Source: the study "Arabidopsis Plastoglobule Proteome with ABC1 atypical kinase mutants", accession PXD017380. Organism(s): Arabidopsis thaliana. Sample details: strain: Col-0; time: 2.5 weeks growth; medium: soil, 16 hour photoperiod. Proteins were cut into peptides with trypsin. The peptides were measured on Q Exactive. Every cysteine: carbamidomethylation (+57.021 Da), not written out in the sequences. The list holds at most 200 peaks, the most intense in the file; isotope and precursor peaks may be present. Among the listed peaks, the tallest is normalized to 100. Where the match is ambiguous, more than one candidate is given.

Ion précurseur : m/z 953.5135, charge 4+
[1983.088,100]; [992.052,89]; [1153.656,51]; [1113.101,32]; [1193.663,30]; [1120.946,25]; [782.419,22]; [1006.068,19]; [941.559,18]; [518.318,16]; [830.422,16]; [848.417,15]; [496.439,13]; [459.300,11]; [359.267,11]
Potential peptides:
#1 FEQGVIGTPQLTDSIEIPEYVEVLGQKIDLNPIR (low, 60%)
Precursor neutral mass: 3810.025 Da
Identified fragments:
mz,ion
992.05,y17++
1113.10,y19++
1153.66,y10
1983.09,y17